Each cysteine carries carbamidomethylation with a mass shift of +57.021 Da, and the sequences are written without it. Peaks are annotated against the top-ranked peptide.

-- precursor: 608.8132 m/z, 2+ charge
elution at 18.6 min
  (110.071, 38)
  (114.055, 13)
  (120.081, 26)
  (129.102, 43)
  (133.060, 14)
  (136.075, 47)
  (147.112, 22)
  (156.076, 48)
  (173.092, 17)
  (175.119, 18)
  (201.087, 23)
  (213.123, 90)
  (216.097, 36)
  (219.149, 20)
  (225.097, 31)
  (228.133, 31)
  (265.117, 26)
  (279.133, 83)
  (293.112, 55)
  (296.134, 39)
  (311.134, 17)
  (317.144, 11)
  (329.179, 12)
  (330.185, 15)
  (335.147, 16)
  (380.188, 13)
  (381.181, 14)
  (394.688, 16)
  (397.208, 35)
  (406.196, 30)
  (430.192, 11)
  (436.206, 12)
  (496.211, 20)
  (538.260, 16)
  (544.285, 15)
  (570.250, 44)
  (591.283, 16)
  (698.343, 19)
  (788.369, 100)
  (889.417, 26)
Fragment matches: {"b(2)": 293.112, "y(1)": 156.076, "Y immonium": 136.075, "y(5)": 570.250, "H immonium": 110.071, "y(7)-H2O 2+": 397.208, "b(3)": 406.196, "a(2)": 265.117, "y(6)": 698.343}
Proposed peptides:
1) YELLKPTSEH, 99%
Chemical formula: C55H85N13O18; Calculated monoisotopic mass: 1215.6136 Da; Matched intensity: 29%; Backbone bonds with an ion: 5 of 9; Order taken from the database: Y1-E2, P6-E9

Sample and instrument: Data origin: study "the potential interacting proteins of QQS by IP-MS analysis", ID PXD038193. Taxon: Arabidopsis thaliana. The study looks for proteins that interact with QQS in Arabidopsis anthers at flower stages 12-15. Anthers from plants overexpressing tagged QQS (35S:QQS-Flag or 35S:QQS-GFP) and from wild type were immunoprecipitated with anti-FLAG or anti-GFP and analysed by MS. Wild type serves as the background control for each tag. Conditions of this sample: material: anthers; time: flower stage 12-15; genotype: QQS overexpression (35S:QQS-Flag); extract: anti-FLAG immunoprecipitation. Cleaved with trypsin. Spectra were recorded on LTQ using HCD fragmentation.